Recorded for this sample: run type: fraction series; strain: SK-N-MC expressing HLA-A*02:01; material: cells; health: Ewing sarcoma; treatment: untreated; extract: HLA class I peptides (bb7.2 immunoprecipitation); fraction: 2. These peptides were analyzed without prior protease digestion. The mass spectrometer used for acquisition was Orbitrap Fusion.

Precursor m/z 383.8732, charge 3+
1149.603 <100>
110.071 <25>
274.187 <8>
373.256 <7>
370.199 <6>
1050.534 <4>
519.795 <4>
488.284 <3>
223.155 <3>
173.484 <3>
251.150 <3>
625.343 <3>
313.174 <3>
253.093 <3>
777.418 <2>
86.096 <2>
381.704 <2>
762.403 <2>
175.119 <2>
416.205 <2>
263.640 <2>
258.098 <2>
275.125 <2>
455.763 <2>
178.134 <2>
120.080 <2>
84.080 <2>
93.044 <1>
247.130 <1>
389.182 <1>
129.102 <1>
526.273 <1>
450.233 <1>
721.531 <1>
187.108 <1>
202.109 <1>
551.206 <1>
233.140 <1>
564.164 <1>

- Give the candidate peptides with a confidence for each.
  HIHHHDVRV [99%]

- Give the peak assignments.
  Imm-L/I (86.10), Imm-H (110.07), a2 (223.16), b2-H2O (233.14), b2 (251.15), y2 (274.19), y5++ (313.17), b3-H2O (370.20), y3 (373.26), y6++ (381.70), b6++ (389.18), y7++ (450.23), y4 (488.28), y5 (625.34), y6 (762.40), p (1149.60)

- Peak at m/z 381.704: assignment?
  mz=381.704; ion=y6++; description=the last 6 residues (HHDVRV), charge 2+

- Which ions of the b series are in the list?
  b2 and b6.

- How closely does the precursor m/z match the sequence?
  Compared with the calculated m/z (383.8723), the error amounts to +2.3 ppm.